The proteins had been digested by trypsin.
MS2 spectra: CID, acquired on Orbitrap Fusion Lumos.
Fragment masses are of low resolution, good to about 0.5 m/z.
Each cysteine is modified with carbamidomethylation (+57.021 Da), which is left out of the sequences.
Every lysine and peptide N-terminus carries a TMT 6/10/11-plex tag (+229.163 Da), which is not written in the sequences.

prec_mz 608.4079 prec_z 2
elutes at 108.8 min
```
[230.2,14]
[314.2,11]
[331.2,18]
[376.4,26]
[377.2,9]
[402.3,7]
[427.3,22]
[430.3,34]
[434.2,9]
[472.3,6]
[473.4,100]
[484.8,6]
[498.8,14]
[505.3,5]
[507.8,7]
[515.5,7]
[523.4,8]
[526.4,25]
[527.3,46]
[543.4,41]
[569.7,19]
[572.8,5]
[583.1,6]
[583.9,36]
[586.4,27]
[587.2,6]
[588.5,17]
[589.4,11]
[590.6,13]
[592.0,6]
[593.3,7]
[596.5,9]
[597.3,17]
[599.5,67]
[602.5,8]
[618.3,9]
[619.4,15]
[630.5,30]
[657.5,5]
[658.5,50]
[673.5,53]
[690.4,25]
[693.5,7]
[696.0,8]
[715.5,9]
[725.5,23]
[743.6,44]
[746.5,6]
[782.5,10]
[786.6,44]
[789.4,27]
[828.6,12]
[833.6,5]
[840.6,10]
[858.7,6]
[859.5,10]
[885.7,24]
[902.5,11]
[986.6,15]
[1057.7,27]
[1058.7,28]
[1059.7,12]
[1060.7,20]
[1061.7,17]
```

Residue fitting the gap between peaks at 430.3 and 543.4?
The match is leucine or isoleucine (L/I): gap 113.1, residue mass 113.1.

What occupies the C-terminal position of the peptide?
Lysine, symbol K.

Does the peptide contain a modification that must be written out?
No reportable modification.

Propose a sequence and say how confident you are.
TVISLPK (99%)

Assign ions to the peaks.
b1 331.2, y1 376.4, y1 iso1 377.2, a2 402.3, b2 430.3, y2 473.4, a3 515.5, b3 543.4, y3 586.4, p-H2O^2 599.5, a4 602.5, b4 630.5, y4 673.5, a5 715.5, b5-H2O 725.5, b5 743.6, y5 786.6, b6 840.6, y6 885.7

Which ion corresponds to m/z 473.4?
You are looking at y2 at m/z 473.4, which corresponds to the last 2 residues (PK), charge 1+.